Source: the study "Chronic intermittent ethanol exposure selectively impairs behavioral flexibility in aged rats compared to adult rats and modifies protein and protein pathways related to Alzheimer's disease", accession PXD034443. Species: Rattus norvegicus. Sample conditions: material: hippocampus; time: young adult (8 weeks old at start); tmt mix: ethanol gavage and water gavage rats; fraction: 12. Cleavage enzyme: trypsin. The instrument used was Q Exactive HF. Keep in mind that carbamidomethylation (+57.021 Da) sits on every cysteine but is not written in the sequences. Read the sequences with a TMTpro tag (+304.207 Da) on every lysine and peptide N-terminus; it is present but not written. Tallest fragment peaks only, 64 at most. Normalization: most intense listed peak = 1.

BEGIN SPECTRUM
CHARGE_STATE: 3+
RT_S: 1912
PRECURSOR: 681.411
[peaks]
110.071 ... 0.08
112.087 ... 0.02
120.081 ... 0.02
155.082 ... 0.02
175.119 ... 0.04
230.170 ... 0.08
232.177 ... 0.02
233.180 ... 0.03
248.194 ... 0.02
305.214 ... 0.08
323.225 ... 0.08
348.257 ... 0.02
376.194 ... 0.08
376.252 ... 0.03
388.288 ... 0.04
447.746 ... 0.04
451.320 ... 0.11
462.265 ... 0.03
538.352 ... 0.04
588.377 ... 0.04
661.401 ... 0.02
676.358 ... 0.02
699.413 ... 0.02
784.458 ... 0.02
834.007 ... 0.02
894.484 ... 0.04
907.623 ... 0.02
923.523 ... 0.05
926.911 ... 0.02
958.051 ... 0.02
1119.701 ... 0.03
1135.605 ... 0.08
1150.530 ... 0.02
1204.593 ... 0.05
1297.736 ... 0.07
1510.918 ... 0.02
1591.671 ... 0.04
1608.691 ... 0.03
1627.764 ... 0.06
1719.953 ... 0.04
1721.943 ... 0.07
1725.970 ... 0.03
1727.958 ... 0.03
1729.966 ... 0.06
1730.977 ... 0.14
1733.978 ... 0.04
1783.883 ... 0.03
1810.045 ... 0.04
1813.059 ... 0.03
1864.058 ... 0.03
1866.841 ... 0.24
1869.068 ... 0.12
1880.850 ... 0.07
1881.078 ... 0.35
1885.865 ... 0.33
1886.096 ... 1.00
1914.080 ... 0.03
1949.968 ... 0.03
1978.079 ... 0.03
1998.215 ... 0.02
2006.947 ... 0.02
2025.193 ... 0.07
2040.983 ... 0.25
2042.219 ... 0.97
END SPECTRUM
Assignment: AVKPN[Deamidated]KDNSR
Estimated probability: 85%
Could also be: none in contention
Molecular formula: C70[13C]21H155N19[15N]6O26 | Calculated monoisotopic mass: 2041.2102 Da | Matched intensity: 26% | Cleavages seen: 6 of 9 | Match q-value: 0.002
Fragment assignments:
112.09,immonium R-NH3
175.12,y1
305.21,intact tag
348.26,a1
376.19,y3
376.25,b1
462.27,y5 2+
784.46,y8 2+
907.62,b3
923.52,y5
1119.70,b5
1135.61,y7
2042.22,precursor